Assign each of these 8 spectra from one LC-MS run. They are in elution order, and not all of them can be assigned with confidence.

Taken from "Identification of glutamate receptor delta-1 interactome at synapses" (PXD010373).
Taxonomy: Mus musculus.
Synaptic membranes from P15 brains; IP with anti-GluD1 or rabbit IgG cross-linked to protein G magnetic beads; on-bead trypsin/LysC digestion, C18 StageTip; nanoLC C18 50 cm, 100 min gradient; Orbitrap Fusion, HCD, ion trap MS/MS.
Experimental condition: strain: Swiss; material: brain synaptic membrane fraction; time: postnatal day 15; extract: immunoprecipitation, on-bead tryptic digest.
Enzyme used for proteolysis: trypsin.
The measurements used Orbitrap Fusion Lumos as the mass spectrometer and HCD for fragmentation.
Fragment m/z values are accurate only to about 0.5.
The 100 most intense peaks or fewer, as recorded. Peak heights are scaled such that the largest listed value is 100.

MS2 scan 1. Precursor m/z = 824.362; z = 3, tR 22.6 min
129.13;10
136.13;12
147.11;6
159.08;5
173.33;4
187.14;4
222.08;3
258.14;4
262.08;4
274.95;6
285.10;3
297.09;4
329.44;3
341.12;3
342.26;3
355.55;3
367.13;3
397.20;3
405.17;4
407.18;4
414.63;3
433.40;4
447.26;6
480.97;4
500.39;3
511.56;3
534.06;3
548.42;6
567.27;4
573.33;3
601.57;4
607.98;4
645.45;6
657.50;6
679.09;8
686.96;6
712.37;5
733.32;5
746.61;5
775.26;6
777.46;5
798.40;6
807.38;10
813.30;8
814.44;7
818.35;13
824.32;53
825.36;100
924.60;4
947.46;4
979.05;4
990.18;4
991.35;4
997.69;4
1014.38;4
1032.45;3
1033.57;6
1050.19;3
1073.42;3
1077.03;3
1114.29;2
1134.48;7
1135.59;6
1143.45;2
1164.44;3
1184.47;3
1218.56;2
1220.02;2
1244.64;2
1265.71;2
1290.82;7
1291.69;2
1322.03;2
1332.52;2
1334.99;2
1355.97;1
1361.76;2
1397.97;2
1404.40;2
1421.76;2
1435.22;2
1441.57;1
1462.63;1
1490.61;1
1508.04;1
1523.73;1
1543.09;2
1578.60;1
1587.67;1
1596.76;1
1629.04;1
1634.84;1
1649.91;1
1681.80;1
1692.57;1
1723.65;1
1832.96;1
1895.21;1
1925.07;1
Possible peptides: no confident match

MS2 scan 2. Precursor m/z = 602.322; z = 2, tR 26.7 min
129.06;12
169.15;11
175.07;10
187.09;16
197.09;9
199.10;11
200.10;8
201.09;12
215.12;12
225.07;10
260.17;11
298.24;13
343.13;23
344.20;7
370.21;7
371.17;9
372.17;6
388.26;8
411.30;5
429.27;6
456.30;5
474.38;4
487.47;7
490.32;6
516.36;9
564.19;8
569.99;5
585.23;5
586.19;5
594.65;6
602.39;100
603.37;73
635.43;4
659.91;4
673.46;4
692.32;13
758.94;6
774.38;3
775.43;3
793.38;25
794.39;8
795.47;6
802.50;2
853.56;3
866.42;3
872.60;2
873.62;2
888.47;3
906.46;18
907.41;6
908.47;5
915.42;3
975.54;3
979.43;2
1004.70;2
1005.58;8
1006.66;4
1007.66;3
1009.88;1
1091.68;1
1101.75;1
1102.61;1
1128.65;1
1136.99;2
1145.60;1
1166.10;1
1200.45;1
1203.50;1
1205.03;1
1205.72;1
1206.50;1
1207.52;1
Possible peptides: not identified

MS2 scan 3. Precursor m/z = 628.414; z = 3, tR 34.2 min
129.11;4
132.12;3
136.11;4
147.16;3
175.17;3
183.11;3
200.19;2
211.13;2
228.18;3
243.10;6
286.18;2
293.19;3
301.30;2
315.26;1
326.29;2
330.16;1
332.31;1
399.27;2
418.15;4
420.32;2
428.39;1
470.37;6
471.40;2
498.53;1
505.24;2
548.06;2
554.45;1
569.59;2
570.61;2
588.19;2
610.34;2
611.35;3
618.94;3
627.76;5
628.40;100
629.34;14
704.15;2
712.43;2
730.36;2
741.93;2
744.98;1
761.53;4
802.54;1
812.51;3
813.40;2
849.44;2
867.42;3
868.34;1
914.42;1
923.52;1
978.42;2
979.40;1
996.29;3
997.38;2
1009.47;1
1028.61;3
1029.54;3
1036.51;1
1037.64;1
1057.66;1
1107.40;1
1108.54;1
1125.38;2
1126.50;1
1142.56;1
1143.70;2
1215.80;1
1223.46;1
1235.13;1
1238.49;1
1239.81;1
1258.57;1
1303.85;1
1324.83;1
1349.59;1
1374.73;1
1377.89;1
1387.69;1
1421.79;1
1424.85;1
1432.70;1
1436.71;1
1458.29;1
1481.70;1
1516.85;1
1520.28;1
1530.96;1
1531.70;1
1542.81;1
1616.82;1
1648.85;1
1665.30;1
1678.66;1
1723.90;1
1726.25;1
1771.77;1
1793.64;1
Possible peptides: not identified

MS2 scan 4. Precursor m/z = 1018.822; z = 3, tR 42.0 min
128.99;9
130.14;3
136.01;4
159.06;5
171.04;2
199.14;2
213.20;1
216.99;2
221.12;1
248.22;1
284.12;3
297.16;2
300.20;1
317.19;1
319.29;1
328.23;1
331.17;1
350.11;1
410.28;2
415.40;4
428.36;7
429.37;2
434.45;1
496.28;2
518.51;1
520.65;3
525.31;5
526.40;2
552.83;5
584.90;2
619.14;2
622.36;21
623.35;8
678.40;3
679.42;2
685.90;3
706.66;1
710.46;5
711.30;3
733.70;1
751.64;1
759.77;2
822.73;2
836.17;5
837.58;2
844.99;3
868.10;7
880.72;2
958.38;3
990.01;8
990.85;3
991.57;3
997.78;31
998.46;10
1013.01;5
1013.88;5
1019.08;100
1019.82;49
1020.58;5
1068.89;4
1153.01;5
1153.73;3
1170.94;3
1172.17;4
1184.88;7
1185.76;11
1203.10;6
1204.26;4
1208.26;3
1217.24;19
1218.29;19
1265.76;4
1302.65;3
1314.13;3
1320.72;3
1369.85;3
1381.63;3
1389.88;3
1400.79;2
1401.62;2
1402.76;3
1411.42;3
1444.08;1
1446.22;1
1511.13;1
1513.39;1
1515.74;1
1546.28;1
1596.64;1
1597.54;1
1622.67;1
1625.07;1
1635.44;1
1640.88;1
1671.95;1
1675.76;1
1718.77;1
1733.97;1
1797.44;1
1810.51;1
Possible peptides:
#1 M(ox)GRFPVREDLSDVTDEDTGPAQPPPPSK (confidence 90%)
Formula: C130H204N36O47S
Intensity explained: 27%
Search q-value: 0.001
Matched peaks: 128.99 [y1-H2O]; 331.17 [y3]; 410.28 [y4-H2O]; 428.36 [y4]; 429.37 [y4 isotope]; 525.31 [y5]; 526.40 [y5 isotope]; 552.83 [b9++]; 622.36 [y6]; 623.35 [y6 isotope]; 710.46 [b12++]; 868.10 [b15++]; 958.38 [y10-NH3]; 990.01 [b17++]; 1013.01 [precursor-H2O+++]; 1068.89 [b19++]; 1153.01 [b21++]; 1208.26 [b22-H2O++]; 1217.24 [b22++]; 1265.76 [b23++]; 1302.65 [y13-H2O]; 1314.13 [b24++]; 1320.72 [y13]; 1411.42 [b26++]

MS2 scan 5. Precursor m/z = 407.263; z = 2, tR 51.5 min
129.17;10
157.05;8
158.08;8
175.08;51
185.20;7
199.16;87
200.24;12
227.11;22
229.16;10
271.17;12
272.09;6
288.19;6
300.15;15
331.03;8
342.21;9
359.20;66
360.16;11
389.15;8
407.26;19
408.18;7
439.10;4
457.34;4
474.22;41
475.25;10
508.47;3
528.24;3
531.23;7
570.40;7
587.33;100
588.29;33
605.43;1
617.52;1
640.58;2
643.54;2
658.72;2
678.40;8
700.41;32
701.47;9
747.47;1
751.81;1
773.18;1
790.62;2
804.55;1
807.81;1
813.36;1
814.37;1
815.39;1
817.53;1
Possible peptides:
#1 LLLEGLR (confidence 45%)
#2 LIIEGIR (confidence 45%)
The sequence fits with Ile and with Leu.
Matched peaks (top candidate): 157.05 [y1-H2O]; 158.08 [y1-NH3]; 175.08 [y1]; 199.16 [a2]; 227.11 [b2]; 271.17 [y2-NH3]; 288.19 [y2]; 457.34 [y4-NH3]; 474.22 [y4]; 475.25 [y4 isotope]; 570.40 [y5-NH3]; 587.33 [y5]; 588.29 [y5 isotope]; 700.41 [y6]; 701.47 [y6 isotope]

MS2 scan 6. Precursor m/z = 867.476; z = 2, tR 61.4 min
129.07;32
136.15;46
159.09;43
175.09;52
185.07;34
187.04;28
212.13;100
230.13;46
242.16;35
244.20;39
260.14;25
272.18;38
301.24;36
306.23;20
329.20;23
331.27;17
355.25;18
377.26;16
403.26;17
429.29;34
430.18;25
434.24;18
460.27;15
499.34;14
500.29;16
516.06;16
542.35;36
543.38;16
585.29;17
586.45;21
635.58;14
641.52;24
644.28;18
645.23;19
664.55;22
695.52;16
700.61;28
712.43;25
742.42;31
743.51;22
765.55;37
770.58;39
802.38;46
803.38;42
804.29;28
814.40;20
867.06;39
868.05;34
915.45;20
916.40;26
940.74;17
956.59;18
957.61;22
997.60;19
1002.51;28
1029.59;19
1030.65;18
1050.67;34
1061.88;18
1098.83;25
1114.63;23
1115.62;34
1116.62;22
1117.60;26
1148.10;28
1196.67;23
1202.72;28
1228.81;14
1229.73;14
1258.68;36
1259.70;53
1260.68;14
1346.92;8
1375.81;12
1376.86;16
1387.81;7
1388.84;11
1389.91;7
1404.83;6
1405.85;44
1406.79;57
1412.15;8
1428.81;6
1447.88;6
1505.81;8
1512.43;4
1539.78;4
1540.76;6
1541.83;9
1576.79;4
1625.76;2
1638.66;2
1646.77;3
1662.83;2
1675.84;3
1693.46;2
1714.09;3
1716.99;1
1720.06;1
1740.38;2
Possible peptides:
#1 QVTTVGRRLSVGSSMR (confidence 75%)
Matched peaks: 175.09 [y1]; 301.24 [a3]; 306.23 [y2]; 329.20 [b3]; 586.45 [b6]; 742.42 [b7]; 1098.83 [b10]; 1387.81 [y13-H2O]; 1388.84 [y13-NH3]; 1389.91 [y13-NH3 isotope]; 1405.85 [y13]; 1428.81 [b14]; 1541.83 [b15-H2O]

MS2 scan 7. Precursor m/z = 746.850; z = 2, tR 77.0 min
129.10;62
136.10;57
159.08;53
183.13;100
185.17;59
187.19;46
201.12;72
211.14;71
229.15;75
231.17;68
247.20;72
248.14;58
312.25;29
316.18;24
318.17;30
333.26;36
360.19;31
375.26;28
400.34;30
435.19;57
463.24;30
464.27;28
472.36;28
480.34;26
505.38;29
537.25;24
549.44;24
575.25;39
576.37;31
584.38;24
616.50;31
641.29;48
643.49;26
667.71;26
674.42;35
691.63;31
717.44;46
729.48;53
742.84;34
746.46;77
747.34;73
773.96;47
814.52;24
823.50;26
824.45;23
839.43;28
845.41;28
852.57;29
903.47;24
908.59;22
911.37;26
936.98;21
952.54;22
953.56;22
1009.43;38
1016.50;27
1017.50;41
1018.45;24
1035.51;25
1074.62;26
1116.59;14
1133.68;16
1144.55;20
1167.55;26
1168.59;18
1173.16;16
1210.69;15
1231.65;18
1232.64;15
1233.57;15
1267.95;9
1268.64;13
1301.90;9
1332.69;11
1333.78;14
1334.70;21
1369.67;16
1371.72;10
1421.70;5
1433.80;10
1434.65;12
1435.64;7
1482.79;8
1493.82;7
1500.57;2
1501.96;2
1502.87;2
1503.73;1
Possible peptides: no reliable match

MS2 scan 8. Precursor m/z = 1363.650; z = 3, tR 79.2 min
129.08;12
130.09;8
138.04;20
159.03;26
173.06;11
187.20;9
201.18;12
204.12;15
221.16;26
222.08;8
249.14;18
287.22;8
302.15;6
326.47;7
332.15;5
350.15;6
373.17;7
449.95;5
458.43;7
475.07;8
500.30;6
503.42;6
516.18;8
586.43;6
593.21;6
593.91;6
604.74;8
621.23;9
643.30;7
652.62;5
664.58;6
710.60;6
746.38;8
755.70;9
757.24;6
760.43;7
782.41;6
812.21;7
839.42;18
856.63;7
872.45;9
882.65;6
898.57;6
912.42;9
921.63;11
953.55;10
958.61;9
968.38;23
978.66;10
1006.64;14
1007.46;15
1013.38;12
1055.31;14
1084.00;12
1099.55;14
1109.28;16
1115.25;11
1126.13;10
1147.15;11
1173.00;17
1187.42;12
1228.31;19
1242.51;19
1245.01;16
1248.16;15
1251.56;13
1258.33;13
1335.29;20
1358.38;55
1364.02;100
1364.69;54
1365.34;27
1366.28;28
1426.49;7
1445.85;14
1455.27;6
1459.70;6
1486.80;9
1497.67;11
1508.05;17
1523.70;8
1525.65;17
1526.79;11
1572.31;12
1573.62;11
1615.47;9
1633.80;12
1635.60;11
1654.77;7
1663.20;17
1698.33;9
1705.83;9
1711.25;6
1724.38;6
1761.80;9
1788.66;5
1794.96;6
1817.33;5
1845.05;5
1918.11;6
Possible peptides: unassigned